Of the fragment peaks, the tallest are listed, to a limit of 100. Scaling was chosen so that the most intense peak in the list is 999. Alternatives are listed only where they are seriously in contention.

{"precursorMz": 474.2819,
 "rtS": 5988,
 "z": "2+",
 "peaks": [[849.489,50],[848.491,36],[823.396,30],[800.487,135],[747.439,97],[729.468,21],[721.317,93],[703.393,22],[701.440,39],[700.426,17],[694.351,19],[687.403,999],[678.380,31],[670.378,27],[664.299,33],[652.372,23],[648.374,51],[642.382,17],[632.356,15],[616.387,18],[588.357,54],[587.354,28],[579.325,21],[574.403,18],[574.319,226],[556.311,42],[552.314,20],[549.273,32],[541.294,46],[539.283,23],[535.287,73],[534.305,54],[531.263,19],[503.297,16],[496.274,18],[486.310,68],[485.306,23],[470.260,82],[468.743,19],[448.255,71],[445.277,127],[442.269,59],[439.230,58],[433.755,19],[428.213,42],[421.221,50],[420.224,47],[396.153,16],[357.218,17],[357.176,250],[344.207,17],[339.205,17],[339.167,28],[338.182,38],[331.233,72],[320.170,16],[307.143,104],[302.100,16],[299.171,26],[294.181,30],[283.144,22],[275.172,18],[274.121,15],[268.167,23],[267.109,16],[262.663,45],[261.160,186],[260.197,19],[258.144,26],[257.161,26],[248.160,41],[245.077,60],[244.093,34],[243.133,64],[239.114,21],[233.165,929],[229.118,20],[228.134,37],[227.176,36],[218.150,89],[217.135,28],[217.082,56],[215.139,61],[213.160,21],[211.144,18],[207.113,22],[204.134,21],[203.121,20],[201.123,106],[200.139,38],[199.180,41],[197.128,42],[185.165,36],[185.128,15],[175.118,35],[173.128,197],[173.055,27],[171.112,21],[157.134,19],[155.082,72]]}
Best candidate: SIVISPFGK, fairly confident
Molecular formula: C45H74N10O12
Share of listed intensity explained: 10%
Cleavages seen: 5 of 8
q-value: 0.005
Organism: Aquifex aeolicus
Fragment matches: 204.134 y2+ | 448.255 y4+ | 535.287 y5+ | 648.374 y6+ | 747.439 y7+ | 201.123 b2+ | 173.128 a2+

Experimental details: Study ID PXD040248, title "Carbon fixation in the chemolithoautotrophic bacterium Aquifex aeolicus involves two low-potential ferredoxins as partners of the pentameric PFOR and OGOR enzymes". Derived from Aquifex aeolicus. Conditions of this sample: strain: VF5; material: cells; medium: SME mineral medium with thiosulfate under H2/CO2; time: late exponential phase; extract: total protein extract (5% SDS), S-Trap digestion. The peptides come from proteins digested with trypsin. Acquired on Q Exactive with HCD.